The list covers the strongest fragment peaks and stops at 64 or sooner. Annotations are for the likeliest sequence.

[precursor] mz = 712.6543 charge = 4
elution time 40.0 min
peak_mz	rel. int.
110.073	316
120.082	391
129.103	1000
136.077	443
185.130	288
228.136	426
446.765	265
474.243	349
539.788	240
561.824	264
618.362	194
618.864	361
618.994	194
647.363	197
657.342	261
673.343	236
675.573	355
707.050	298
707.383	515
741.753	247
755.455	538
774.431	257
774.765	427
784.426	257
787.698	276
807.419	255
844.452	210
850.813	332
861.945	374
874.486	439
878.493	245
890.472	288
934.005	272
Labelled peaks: 110.073 -> Imm-H, 120.082 -> Imm-F, 228.136 -> b3, 446.765 -> y9^2, 561.824 -> y11^2, 618.362 -> y12^2, 741.753 -> y20^3, 755.455 -> y8, 774.765 -> y21^3, 934.005 -> y17^2
Peptide call: GAVANLVEKVFQENIIMVHPAVKGGRA (probable, 90%)
Molecular formula: C127H211N37O35S
Precursor mass error: +10.2 ppm
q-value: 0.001
Protein match: Electron transfer flavoprotein small subunit (DEACI_2541, A0A8S0WZA0)
Measured neutral mass: 2846.588 Da
Residues the ladder does not order: G1-V3, A4-L6, E8-V10, F11-I15, M17-V18, P20-A27

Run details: Sample: Acididesulfobacillus acetoxydans. Recorded for this sample: strain: DSM 29876; material: cells; medium: anoxic basal medium with glycerol and yeast extract; time: mid-exponential phase; treatment: sulfate as electron acceptor (20 mM sulfate). Enzyme: trypsin. MS2 spectra: HCD, acquired on Orbitrap Exploris 480.